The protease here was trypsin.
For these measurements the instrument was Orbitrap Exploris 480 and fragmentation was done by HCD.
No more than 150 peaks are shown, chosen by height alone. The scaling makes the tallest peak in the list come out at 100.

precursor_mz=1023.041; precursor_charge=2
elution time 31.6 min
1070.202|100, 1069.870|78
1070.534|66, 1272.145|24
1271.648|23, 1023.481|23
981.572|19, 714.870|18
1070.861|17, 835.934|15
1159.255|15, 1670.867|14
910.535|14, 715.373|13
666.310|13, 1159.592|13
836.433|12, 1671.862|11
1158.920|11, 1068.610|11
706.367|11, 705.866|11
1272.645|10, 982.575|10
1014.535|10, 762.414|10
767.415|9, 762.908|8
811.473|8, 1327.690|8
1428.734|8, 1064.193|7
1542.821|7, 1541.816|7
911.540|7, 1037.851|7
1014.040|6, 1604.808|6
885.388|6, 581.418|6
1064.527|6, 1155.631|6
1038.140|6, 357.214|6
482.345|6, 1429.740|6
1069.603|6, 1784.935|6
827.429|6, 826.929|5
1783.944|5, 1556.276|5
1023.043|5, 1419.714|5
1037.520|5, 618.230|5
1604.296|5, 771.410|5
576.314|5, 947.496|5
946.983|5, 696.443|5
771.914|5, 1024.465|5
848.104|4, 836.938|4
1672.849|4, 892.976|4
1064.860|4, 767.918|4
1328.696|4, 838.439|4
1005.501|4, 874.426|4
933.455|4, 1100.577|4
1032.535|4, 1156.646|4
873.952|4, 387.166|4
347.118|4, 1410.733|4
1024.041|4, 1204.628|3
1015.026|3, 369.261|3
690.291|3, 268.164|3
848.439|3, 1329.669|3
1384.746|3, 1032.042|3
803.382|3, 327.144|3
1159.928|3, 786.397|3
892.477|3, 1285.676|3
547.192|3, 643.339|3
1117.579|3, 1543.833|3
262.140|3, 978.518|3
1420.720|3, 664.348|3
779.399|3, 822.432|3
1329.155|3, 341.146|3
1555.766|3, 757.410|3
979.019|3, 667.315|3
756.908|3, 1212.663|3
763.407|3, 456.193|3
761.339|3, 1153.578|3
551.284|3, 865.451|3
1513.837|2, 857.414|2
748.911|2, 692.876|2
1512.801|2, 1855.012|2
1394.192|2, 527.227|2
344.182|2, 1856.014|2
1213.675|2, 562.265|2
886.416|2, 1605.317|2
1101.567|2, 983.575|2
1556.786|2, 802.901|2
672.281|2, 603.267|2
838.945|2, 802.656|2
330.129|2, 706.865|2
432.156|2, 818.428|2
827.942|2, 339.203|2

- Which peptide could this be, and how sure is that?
  RVLIVDDVASSGDTLELATA
Estimated confidence: 0.99

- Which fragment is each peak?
  262.140 -> y3; 330.129 -> internal VDD; 344.182 -> internal TLE; 347.118 -> internal SSGD; 357.214 -> y4-H2O; 369.261 -> b3; 482.345 -> b4; 581.418 -> b5; 664.348 -> b13++; 696.443 -> b6; 705.866 -> b14-H2O++; 706.367 -> b14-H2O++ isotope; 706.865 -> b14-H2O++ 2nd isotope; 714.870 -> b14++; 715.373 -> b14++ isotope; 762.414 -> b15-H2O++; 771.410 -> b15++; 771.914 -> b15++ isotope; 811.473 -> b7; 826.929 -> b16-H2O++; 827.429 -> b16-H2O++ isotope; 835.934 -> b16++; 836.433 -> b16++ isotope; 836.938 -> b16++ 2nd isotope; 892.477 -> b17++; 892.976 -> b17++ isotope; 910.535 -> b8; 911.540 -> b8 isotope; 978.518 -> b19++; 979.019 -> b19++ isotope; 981.572 -> b9; 982.575 -> b9 isotope; 983.575 -> b9 2nd isotope; 1014.040 -> parent-H2O++; 1014.535 -> parent-NH3++; 1023.043 -> parent++; 1068.610 -> b10; 1155.631 -> b11; 1212.663 -> b12; 1213.675 -> b12 isotope; 1327.690 -> b13; 1328.696 -> b13 isotope; 1410.733 -> b14-H2O; 1428.734 -> b14; 1429.740 -> b14 isotope; 1541.816 -> b15; 1542.821 -> b15 isotope; 1543.833 -> b15 2nd isotope; 1670.867 -> b16; 1671.862 -> b16 isotope; 1783.944 -> b17; 1784.935 -> b17 isotope

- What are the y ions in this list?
  y3.